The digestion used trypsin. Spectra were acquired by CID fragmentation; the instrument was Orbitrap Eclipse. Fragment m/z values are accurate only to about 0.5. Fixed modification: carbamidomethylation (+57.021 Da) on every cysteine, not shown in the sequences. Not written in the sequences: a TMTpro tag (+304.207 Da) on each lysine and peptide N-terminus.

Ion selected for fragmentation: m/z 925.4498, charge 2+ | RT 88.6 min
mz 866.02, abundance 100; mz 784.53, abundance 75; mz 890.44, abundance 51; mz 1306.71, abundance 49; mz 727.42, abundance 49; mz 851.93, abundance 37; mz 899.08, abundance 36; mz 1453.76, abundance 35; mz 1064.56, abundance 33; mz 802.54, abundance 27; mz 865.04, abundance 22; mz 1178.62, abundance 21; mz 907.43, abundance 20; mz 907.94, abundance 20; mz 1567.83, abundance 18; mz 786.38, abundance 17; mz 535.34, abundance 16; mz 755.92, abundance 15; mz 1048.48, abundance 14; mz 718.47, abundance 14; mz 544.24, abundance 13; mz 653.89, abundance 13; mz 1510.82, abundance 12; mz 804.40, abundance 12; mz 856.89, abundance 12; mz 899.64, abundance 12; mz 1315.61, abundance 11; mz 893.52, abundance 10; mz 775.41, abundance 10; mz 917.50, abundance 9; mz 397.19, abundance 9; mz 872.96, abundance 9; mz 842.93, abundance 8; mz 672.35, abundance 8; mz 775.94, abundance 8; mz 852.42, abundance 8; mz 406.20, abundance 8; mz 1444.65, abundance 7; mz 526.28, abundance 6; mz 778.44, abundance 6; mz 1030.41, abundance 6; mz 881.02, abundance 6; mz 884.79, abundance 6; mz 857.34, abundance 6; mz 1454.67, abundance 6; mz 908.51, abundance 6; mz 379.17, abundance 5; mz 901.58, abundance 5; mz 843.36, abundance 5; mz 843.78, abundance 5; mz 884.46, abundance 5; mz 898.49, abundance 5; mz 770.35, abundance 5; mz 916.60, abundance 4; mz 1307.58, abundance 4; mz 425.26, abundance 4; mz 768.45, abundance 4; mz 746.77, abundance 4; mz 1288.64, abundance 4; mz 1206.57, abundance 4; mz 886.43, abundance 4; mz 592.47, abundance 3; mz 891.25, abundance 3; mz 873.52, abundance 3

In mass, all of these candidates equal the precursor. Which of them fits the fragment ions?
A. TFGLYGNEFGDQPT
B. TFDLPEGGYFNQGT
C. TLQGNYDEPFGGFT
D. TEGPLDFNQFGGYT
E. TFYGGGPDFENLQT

Option: D; peptide: TEGPLDFNQFGGYT. Looking at matched b and y ions, we get 4 for A, 5 for B, 2 for C, 18 for D and 3 for E.

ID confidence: confident
Labelled peaks: 397.19 [y4], 544.24 [y5], 672.35 [y6], 786.38 [y7], 1048.48 [y9], 1315.61 [y12], 1444.65 [y13], 406.20 [b1], 535.34 [b2], 592.47 [b3], 802.54 [b5], 917.50 [b6], 1064.56 [b7], 1178.62 [b8], 1306.71 [b9], 1453.76 [b10], 1510.82 [b11], 1567.83 [b12], 379.17 [y4-H2O], 526.28 [y5-H2O], 768.45 [y7-H2O], 1030.41 [y9-H2O], 784.53 [b5-H2O], 899.64 [b6-H2O], 1288.64 [b9-H2O], 1307.58 [b9 M+1], 1454.67 [b10 M+1]